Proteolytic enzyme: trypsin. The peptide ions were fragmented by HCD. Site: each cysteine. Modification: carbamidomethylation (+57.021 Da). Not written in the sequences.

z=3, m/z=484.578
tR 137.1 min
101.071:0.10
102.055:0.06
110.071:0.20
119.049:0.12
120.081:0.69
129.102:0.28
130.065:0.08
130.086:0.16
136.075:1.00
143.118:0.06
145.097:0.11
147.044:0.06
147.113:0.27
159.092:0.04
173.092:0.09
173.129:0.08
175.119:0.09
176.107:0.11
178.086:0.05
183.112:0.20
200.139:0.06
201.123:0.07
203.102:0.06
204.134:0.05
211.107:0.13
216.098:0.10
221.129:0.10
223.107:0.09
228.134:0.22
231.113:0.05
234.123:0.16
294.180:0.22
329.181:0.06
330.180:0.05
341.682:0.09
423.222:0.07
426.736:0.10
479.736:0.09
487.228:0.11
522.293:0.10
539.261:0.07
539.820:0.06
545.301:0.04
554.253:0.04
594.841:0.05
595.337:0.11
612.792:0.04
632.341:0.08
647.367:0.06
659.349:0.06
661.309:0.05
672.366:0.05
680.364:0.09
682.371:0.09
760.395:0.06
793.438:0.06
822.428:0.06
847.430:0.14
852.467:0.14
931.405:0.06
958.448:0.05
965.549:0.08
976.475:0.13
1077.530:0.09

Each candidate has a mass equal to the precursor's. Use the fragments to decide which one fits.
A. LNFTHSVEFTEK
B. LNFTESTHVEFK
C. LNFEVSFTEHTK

Option B. Per candidate, the matched b and y ions number 6 for A, 13 for B and 5 for C.

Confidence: confident, 99%
Peak annotations: imm(F) (120.081), y1-H2O (129.102), y1 (147.113), b2 (228.134), y2 (294.180), imm(H) (110.071), y1-NH3 (130.086), y7 (847.430), y8 (976.475), b2-NH3 (211.107), y4 (522.293), y8-H2O++ (479.736), y9 (1077.530), y9++ (539.261), y3 (423.222), imm(E) (102.055), y5 (659.349), y6 (760.395), a2 (200.139), y8-H2O (958.448), y11-NH3++ (661.309), y5++ (330.180), y10++ (612.792)